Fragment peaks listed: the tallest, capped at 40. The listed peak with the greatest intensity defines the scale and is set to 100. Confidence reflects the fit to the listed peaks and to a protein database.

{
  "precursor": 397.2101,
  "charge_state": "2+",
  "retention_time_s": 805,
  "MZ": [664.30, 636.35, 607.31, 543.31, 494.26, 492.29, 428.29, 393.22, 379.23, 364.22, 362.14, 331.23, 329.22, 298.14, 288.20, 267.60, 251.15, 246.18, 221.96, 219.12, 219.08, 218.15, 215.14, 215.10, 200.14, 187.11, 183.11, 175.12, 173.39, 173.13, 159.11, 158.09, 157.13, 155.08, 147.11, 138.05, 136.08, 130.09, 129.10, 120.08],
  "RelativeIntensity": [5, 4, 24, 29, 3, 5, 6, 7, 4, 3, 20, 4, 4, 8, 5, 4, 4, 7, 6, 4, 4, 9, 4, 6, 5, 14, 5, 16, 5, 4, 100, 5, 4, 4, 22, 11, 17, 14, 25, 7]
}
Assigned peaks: 147.11 y(1) +K | 246.18 y(2) +V | 393.22 y(3) +M(+15.99) | 492.29 y(4) +V | 607.31 y(5) +D | 187.11 b(2) +SV | 129.10 y(1)-18 | 130.09 y(1)-17 | 329.22 y(3)-64 | 428.29 y(4)-64 | 543.31 y(5)-64 | 159.11 a(2) | 215.10 int. VD | 362.14 int. DVM(+15.99)
Possible sequences:
  SVDVM(+15.99)VK (confidence 0.99)
PTMs: oxidation on M5 | Chemical formula: C33H60N8O12S | Mass error: +0.6 ppm | Matched intensity: 65% | Stretches of unproven order: S1-V2

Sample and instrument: Fecal microbes isolated by differential centrifugation; triflic acid protein extraction, reduction, alkylation, trypsin digestion (or FP-probe streptavidin enrichment); C18 desalting; 4 h nano C18 gradient; Orbitrap Fusion DDA, MS1 120K, MS2 30K. Conditions of this sample: organism: human gut microbiota; material: fecal microbes (stool). Digestion was done with trypsin. Spectra were recorded on Orbitrap Fusion using HCD fragmentation.